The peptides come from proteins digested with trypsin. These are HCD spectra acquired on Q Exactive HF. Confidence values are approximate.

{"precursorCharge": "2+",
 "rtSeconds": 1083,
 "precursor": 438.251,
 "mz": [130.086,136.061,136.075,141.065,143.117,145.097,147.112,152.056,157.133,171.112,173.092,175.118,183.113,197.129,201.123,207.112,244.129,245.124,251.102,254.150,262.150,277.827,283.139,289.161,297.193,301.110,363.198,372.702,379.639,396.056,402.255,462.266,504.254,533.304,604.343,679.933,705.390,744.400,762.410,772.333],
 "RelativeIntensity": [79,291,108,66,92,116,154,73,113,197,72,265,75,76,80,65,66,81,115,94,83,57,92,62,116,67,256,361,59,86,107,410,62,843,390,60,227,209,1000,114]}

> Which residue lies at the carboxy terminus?
The residue is arginine (R).

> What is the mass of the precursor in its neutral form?
874.487 Da. Working: subtract the proton mass 1.00728 from the m/z, then multiply by 2.

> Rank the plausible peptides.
{"IGTAAVTSR": 0.99}

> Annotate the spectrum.
175.118 is y1, 262.150 is y2, 363.198 is y3, 462.266 is y4, 533.304 is y5, 604.343 is y6, 705.390 is y7, 762.410 is y8, 171.112 is b2, 245.124 is y2-NH3, 744.400 is y8-H2O, 372.702 is y8-H2O 2+, 254.150 is b3-H2O, 143.117 is a2, 145.097 is TA-CO internal, 173.092 is TA internal, 183.113 is VT-H2O internal, 201.123 is VT internal, 244.129 is TAA internal

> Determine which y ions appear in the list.
y1, y2, y3, y4, y5, y6, y7 and y8.

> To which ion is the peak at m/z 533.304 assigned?
Ion y5 is the peak at m/z 533.304: the last 5 residues (AVTSR), charge 1+.

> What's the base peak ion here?
m/z 762.410: y8, the last 8 residues (GTAAVTSR), charge 1+.

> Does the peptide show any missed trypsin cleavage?
It has none.